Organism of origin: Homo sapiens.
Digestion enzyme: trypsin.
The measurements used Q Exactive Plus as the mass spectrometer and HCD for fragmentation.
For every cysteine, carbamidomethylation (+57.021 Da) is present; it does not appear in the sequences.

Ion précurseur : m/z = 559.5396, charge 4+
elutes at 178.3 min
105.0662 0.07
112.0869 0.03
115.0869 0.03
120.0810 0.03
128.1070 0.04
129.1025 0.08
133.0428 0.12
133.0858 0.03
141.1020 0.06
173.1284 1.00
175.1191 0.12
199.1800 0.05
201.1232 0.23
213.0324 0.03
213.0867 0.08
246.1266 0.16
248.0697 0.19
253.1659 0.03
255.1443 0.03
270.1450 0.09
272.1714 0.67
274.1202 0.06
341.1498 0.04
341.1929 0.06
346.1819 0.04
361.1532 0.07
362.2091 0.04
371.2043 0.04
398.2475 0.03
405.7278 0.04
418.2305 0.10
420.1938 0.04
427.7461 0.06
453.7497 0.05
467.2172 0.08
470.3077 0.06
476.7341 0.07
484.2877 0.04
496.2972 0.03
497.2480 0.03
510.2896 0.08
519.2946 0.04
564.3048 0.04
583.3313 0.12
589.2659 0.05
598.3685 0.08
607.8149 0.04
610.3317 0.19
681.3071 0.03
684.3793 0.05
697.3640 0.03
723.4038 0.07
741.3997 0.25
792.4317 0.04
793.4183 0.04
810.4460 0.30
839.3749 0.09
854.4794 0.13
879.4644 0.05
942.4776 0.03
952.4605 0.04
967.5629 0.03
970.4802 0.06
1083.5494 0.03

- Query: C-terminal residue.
  Residue: arginine (R).

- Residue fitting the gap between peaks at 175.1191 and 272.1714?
  The gap comes to 97.0523. The residue that fits is proline (P), residue mass 97.0528.

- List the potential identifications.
  SLLRQPDISCILGTGGKS(ph)PR 99%

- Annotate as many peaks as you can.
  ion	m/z
imm(R-NH3)	112.0869
imm(C(cam))	133.0428
a2	173.1284
y1	175.1191
b2	201.1232
internal PD	213.0867
internal CI-CO	246.1266
internal SC	248.0697
y2-NH3	255.1443
y2	272.1714
internal CI	274.1202
y3-H3PO4	341.1929
internal ISC	361.1532
y8-H3PO4++	371.2043
internal LRQ	398.2475
b7++	405.7278
y8++	420.1938
y9-H3PO4++	427.7461
b4	470.3077
y9++	476.7341
y10-H3PO4++	484.2877
internal RQPD	497.2480
y11-H3PO4++	564.3048
y6-H3PO4	583.3313
b5	598.3685
y12-H3PO4++	607.8149
y6	681.3071
y7-H3PO4	684.3793
y8-H3PO4	741.3997
b7-H2O	792.4317
b7-NH3	793.4183
b7	810.4460
y8	839.3749
y9-H3PO4	854.4794
y9	952.4605
y10-H3PO4	967.5629

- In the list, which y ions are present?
  y1, y2, y6, y8 and y9.

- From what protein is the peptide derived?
  Nuclear pore complex protein Nup107 (NUP107, P57740), residues 69 to 88.